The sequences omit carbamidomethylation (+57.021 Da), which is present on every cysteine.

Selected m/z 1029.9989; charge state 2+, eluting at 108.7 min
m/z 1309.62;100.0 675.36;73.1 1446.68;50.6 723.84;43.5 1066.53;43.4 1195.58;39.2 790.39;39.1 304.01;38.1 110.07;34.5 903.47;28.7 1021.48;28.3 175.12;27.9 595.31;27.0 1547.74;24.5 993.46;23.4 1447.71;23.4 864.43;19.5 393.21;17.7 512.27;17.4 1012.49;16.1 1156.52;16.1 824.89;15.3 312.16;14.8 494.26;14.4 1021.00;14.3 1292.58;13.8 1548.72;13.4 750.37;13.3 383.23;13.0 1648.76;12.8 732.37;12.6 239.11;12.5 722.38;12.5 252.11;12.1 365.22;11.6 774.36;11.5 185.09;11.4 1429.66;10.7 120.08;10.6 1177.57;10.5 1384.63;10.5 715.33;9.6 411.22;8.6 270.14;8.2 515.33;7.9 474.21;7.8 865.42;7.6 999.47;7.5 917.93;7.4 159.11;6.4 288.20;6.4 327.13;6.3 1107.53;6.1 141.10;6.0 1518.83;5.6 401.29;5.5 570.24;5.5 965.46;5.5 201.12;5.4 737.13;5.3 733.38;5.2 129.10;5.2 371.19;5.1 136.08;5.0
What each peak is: 110.07 imm. H, 136.08 imm. Y, 175.12 y1, 201.12 int(IS), 239.11 int(TH), 252.11 int(HN), 288.20 y2, 312.16 b3, 383.23 a4, 393.21 b4-H2O, 401.29 y3, 411.22 b4, 494.26 b5-H2O, 512.27 b5, 515.33 y4, 595.31 b6-H2O, 675.36 y5, 715.33 y11-NH3(2+), 722.38 a7, 723.84 y11(2+), 732.37 b7-H2O, 750.37 b7, 774.36 y12(2+), 790.39 y6, 824.89 y13(2+), 864.43 b8, 865.42 y14-H2O(2+), 903.47 y7, 917.93 y15(2+), 993.46 b9, 1021.00 parent-H2O(2+), 1021.48 parent-NH3(2+), 1066.53 y8, 1156.52 b10, 1177.57 y9-H2O, 1195.58 y9, 1292.58 y10-NH3, 1309.62 y10, 1384.63 b12, 1429.66 y11-NH3, 1446.68 y11, 1547.74 y12, 1648.76 y13
Peptide matches:
1. (pyro)-QISVTTHNEYIDCNLLR	secure
Modifications: cyclisation to pyroglutamate on the N-terminus; Formula: C88H139N25O30S; Bond coverage: 15 of 16; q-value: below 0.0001; Source protein: Oxidoreductase (HCBAA847_0254, A0AAI8MLG2); Location: 223-239; Species: Helicobacter cinaedi; Precursor neutral mass: 2057.983 Da; Residues the ladder does not order: Q1-I2

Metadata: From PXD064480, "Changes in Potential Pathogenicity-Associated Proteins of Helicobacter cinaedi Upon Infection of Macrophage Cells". Organism: Helicobacter cinaedi CCUG 18818 = ATCC BAA-847. Proteome of Helicobacter cinaedi strain BAA-847 was profiled under standard culture conditions and after 24 h infection of M1-type macrophages derived from donor blood, to find proteins linked to pathogenicity and foam cell formation. Experimental condition: strain: ATCC BAA-847. Proteolytic enzyme: trypsin. Measurements were performed with Q Exactive HF as the instrument.